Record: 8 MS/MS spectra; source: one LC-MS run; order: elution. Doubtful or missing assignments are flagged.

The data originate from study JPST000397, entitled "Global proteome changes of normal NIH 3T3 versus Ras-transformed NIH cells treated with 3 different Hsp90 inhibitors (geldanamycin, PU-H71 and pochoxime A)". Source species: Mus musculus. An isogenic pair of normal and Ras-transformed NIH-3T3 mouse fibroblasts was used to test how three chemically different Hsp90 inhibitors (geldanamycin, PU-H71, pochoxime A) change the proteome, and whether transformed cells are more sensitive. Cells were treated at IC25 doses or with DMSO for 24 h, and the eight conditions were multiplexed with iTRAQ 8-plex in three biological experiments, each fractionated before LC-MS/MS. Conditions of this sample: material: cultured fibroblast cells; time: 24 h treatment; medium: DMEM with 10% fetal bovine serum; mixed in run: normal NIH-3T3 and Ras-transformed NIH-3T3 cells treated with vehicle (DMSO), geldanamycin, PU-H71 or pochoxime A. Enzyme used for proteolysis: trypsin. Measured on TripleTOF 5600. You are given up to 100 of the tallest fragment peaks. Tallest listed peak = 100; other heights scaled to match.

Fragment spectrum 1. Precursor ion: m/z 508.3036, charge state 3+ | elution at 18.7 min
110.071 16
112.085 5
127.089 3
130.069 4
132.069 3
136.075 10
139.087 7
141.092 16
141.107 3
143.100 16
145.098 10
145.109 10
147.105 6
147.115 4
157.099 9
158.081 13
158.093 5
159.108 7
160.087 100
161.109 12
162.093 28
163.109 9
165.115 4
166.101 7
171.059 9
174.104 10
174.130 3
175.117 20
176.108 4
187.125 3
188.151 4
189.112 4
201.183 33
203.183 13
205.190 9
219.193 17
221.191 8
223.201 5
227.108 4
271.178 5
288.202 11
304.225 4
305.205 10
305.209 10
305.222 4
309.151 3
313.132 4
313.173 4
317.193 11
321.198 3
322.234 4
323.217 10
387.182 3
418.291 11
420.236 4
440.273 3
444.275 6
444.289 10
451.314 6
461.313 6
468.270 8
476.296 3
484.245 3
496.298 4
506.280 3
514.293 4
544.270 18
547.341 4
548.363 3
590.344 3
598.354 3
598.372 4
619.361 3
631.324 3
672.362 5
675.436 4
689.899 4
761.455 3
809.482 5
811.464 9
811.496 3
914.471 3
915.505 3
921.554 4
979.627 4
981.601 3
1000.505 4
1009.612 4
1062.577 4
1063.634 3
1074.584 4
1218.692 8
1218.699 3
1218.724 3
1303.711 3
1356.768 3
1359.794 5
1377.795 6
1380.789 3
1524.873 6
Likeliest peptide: (+304.21)-RPGPPLSPEIR
Probability correct: 0.90
Lower-ranked matches: none in contention
Matched peaks: 175.117 -> y1; 288.202 -> y2; 305.209 -> cleaved tag; 811.464 -> y7; 1218.692 -> b9-NH3; 461.313 -> b1; 271.178 -> y2-NH3; 112.085 -> immonium R-NH3; 158.093 -> y1-NH3; 809.482 -> b5; 496.298 -> b7-H2O++; 1062.577 -> y10; 1009.612 -> b7; 514.293 -> y4; 598.354 -> b3-NH3; 981.601 -> a7

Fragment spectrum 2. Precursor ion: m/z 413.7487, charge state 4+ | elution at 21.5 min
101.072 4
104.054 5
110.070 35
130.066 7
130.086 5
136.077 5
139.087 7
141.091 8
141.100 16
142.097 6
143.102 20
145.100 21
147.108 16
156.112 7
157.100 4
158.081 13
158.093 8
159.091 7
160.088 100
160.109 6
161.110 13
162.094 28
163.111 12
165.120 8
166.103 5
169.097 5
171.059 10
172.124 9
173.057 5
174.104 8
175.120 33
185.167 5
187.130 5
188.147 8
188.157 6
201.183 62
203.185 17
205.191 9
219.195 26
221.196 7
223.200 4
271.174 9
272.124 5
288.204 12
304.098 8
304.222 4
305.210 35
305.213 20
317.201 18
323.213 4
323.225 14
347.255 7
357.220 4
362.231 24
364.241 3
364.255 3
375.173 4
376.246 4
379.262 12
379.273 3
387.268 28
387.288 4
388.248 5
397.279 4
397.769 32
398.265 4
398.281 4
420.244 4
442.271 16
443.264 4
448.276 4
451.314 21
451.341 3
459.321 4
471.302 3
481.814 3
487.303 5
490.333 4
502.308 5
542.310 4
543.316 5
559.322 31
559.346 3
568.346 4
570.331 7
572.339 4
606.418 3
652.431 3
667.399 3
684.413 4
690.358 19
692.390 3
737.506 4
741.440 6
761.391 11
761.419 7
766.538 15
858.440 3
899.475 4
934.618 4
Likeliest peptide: (+304.21)-GK(+304.21)PAMGDVLR
Probability correct: 0.99
Lower-ranked matches: none in contention
Matched peaks: 175.120 -> y1; 397.769 -> b2++; 559.322 -> y5; 387.268 -> y3; 362.231 -> b1; 305.213 -> cleaved tag; 690.358 -> y6; 766.538 -> a2; 288.204 -> y2; 761.391 -> y7; 271.174 -> y2-NH3; 158.093 -> y1-NH3; 104.054 -> immonium M; 502.308 -> y4; 272.124 -> internal-GDV; 481.814 -> b4++; 858.440 -> y8

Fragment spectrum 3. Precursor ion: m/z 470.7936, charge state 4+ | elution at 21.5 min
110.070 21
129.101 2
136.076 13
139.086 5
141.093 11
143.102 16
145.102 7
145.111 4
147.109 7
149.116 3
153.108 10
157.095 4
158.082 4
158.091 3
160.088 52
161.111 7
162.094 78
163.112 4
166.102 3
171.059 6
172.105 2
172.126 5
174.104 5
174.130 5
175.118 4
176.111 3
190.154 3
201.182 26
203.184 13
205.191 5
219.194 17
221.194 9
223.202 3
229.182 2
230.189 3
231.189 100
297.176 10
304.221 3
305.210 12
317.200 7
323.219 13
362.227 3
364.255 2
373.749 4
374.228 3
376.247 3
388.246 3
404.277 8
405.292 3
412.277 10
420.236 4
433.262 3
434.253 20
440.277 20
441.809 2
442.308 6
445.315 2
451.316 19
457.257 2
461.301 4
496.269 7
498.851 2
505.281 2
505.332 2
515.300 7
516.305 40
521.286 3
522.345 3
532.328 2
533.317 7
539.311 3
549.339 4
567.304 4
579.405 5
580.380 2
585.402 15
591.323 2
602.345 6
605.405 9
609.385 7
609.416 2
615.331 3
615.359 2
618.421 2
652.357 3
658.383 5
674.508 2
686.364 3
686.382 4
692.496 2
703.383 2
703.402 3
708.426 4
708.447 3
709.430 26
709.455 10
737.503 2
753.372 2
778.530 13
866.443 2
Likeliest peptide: (+304.21)-EVSTYIK(+304.21)K(+304.21)
Probability correct: 0.90
Lower-ranked matches: none in contention
Matched peaks: 434.253 -> b1; 451.316 -> y1; 136.076 -> immonium Y; 305.210 -> cleaved tag; 515.300 -> b2-H2O; 533.317 -> b2; 602.345 -> b3-H2O; 442.308 -> y2++; 505.332 -> a2; 703.383 -> b4-H2O; 866.443 -> b5-H2O; 498.851 -> y3++; 580.380 -> y4++

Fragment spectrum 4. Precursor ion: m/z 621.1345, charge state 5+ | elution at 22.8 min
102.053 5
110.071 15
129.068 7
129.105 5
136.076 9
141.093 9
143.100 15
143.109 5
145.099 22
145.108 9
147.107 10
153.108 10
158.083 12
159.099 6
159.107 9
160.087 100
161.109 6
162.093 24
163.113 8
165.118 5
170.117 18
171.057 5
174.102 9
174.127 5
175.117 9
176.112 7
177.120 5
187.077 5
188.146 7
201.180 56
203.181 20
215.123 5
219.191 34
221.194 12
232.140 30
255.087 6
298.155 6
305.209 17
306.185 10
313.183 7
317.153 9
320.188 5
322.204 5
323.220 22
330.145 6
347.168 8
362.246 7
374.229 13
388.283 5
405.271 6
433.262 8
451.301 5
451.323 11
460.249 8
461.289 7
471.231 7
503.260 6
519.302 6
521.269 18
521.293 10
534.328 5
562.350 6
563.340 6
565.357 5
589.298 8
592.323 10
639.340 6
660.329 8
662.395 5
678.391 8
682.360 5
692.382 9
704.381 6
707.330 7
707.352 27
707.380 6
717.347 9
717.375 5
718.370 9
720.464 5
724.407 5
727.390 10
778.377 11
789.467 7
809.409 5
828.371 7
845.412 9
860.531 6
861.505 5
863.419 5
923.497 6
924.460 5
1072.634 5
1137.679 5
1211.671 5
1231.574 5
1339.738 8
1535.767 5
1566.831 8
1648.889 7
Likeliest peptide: (+304.21)-SEADAEK(+304.21)NLEEK(+304.21)QGAEIDGR
Probability correct: 0.99
Lower-ranked matches: none in contention
Matched peaks: 232.140 -> y2; 707.352 -> b4; 778.377 -> b5; 592.323 -> b3; 727.390 -> b8++; 521.293 -> b2; 175.117 -> y1; 845.412 -> y8; 717.347 -> y7; 660.329 -> y6; 589.298 -> y5; 1339.738 -> b7; 347.168 -> y3; 460.249 -> y4; 1566.831 -> b9; 828.371 -> y8-NH3; 1648.889 -> y12; 330.145 -> y3-NH3; 1535.767 -> y11

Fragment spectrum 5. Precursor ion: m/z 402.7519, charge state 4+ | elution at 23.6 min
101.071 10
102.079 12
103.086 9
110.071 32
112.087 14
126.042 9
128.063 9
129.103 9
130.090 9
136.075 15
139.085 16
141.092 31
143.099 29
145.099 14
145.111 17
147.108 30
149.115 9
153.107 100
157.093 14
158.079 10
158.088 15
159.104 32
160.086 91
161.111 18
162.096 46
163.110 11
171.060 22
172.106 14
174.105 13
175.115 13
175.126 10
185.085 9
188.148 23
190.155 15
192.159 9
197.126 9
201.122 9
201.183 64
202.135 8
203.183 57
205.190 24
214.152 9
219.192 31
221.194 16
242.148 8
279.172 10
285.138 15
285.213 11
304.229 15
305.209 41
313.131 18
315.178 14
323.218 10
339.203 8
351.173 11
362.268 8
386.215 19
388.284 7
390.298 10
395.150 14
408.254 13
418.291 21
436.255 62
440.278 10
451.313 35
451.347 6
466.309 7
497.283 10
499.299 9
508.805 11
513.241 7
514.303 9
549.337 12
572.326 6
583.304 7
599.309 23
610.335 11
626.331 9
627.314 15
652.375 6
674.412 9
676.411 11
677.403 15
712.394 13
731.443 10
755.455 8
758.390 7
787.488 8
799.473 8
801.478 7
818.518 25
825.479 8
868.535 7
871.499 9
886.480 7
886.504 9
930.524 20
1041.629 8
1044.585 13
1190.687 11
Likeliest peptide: (+304.21)-MLQIPNRK(+304.21)
Probability correct: 0.90
Lower-ranked matches: none in contention
Matched peaks: 436.255 -> b1; 451.313 -> y1; 818.518 -> y4; 677.403 -> b3; 112.087 -> immonium R-NH3; 408.254 -> a1; 549.337 -> b2; 101.071 -> immonium Q; 466.309 -> y5++; 801.478 -> y4-NH3

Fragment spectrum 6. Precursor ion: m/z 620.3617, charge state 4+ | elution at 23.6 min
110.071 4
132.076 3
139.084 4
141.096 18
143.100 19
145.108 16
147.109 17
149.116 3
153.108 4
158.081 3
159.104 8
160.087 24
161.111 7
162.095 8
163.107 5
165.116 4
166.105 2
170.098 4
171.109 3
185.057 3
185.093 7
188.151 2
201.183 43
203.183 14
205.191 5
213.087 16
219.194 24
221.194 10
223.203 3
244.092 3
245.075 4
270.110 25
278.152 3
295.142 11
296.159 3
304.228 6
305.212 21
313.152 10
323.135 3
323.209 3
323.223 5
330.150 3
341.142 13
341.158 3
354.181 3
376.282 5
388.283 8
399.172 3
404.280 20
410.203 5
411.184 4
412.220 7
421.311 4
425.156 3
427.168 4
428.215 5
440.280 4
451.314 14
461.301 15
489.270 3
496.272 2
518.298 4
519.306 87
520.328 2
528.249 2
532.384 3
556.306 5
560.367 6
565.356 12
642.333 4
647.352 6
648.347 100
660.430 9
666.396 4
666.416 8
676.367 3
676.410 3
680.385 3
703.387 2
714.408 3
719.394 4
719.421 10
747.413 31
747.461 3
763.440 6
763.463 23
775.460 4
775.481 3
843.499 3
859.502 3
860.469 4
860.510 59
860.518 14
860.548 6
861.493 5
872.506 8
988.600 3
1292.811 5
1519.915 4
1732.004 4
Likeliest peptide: (+304.21)-VDEVPDGAVK(+304.21)PPTNK(+304.21)
Probability correct: 0.99
Lower-ranked matches: none in contention
Matched peaks: 648.347 -> b3; 519.306 -> b2; 747.413 -> b4; 763.463 -> y4; 305.212 -> cleaved tag; 404.280 -> b1; 451.314 -> y1; 860.518 -> y5; 341.142 -> internal-PDGA; 565.356 -> y2; 719.421 -> a4; 313.152 -> internal-PTN; 660.430 -> internal-GAVK(+304.21); 872.506 -> internal-PDGAVK(+304.21); 666.416 -> y3; 1292.811 -> y6; 410.203 -> internal-PPTN; 376.282 -> a1; 1732.004 -> y11; 1519.915 -> y9; 843.499 -> y5-NH3; 296.159 -> internal-PPT; 244.092 -> internal-DGA

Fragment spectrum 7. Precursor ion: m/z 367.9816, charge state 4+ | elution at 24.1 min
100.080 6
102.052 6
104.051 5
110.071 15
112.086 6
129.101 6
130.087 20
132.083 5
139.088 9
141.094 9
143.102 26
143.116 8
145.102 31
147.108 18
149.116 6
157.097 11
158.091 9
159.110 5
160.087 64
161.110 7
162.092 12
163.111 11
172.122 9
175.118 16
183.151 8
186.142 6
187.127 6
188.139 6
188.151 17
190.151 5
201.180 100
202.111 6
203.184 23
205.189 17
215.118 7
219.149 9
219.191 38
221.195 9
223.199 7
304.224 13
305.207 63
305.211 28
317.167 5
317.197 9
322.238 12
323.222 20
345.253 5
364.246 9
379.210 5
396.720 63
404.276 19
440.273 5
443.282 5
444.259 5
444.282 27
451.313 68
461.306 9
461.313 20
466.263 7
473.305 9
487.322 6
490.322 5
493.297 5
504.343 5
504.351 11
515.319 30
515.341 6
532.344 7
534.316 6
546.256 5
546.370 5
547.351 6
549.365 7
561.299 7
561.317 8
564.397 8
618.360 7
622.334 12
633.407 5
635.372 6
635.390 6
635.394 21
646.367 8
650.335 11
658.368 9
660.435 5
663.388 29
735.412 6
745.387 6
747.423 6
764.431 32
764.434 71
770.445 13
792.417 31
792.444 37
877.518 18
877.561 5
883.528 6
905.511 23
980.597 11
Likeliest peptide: (+304.21)-RAMELLK(+304.21)
Probability correct: 0.50
Lower-ranked matches: (+304.21)-RAMEILK(+304.21) 0.50
The sequence fits with Ile and with Leu.
Matched peaks for the leading candidate: 764.434 -> a4; 451.313 -> y1; 396.720 -> b4++; 792.444 -> b4; 515.319 -> b2-NH3; 663.388 -> b3; 305.211 -> cleaved tag; 905.511 -> b5; 635.394 -> a3; 461.313 -> b1; 877.518 -> a5; 504.351 -> a2; 564.397 -> y2; 646.367 -> b3-NH3; 532.344 -> b2; 112.086 -> immonium R-NH3; 104.051 -> immonium M; 444.259 -> b5-H2O++

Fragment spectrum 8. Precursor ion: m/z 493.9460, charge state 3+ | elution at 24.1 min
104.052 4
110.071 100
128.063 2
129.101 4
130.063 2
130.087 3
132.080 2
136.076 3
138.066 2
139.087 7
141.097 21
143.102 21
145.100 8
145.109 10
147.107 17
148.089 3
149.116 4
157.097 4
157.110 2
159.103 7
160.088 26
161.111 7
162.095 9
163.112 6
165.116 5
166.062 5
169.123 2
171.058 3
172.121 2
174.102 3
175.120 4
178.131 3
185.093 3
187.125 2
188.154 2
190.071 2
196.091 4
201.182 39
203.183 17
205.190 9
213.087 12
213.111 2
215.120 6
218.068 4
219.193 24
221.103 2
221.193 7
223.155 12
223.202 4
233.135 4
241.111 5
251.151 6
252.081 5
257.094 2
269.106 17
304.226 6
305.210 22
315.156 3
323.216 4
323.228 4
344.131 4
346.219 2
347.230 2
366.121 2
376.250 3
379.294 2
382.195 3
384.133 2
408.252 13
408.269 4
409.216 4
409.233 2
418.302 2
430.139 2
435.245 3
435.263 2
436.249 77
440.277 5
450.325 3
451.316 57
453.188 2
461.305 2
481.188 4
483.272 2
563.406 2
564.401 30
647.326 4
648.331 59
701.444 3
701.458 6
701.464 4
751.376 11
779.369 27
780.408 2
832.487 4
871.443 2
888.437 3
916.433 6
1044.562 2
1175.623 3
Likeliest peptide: (+304.21)-MPDMHIK(+304.21)
Probability correct: 0.95
Lower-ranked matches: none in contention
Matched peaks: 110.071 -> immonium H; 436.249 -> b1; 648.331 -> b3; 451.316 -> y1; 564.401 -> y2; 779.369 -> b4; 305.210 -> cleaved tag; 269.106 -> internal-MH; 408.252 -> a1; 223.155 -> internal-HI-CO; 213.087 -> internal-PD; 751.376 -> a4; 916.433 -> b5; 251.151 -> internal-HI; 241.111 -> internal-MH-CO; 104.052 -> immonium M; 832.487 -> y4; 701.464 -> y3; 185.093 -> internal-PD-CO; 888.437 -> a5; 384.133 -> internal-DMH; 1044.562 -> y6